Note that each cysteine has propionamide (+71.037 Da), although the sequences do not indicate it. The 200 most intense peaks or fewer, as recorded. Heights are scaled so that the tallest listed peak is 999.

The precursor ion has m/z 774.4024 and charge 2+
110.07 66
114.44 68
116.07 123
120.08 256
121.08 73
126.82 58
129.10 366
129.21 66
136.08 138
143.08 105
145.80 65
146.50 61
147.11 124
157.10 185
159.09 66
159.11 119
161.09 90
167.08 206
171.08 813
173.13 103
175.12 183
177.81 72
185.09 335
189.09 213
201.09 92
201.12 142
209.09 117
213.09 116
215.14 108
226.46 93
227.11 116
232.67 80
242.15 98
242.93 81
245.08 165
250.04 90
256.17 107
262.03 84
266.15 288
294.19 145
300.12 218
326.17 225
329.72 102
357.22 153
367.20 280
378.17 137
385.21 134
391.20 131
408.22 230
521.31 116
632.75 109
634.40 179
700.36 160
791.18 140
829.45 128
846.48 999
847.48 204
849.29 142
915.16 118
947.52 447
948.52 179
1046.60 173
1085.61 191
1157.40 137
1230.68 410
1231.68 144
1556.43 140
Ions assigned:
immonium F: 120.08
y1-H2O: 129.10
y1: 147.11
internal PS-CO: 157.10
a2: 161.09
internal PS-H2O: 167.08
b2-H2O: 171.08
internal VT-CO: 173.13
internal PS: 185.09
b2: 189.09
internal VT: 201.12
internal EP-H2O: 209.09
internal PD: 213.09
internal EP: 227.11
y2: 294.19
b3-H2O: 300.12
internal PDL: 326.17
y3-NH3: 391.20
y3: 408.22
y4: 521.31
y5: 634.40
y7-NH3: 829.45
y7: 846.48
y7 isotope: 847.48
y8: 947.52
y8 isotope: 948.52
y9: 1046.60
y11: 1230.68
y11 isotope: 1231.68
Hits:
  STEPSVTPDLLNFK, 99%
PTMs: none | Monoisotopic mass: 1546.7879 Da | Error: +1.5 ppm | Share of listed intensity explained: 61% | Cleavages seen: 10 of 13 | From protein: Myosin phosphatase Rho-interacting protein (MPRIP, Q6WCQ1) | Residues: 377-390 | Taxon: Homo sapiens | Residues whose order the peaks leave open: S1-T2, P4-S5, P8-D9

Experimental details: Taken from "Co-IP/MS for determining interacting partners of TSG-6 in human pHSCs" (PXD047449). The sample was prepared from Homo sapiens. Experimental condition: material: primary hepatic stellate cells; treatment: recombinant His-tagged TSG-6; time: 2 h; extract: anti-His tag co-immunoprecipitation. Enzymatic digestion was performed using trypsin. Setup: Orbitrap Fusion, HCD.